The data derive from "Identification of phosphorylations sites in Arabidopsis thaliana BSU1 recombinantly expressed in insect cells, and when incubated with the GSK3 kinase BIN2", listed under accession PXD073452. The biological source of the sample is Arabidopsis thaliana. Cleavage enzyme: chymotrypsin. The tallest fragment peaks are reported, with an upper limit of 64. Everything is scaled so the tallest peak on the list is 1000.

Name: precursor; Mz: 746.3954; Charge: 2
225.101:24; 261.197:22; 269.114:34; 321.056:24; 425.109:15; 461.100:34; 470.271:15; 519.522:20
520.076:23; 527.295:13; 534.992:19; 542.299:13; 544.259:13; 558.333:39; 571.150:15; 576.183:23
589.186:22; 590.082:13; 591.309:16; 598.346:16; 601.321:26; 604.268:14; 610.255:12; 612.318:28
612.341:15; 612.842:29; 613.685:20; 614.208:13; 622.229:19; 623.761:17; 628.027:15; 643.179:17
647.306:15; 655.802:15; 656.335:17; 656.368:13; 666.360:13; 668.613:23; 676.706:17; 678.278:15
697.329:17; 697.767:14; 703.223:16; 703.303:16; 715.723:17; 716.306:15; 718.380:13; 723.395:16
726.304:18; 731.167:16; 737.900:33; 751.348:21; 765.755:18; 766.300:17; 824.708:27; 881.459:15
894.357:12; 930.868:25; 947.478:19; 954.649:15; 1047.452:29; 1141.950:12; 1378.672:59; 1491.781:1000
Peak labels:
y2 +SY 269.114
y13 1378.672
b5 470.271
b6 +G 527.295
b7 +E 656.335
b12++ 612.341
y8-H2O 947.478
p 1491.781
Suggested sequence: IGGKNGEPKQTISY
Estimated probability: 0.55
Runners-up: none found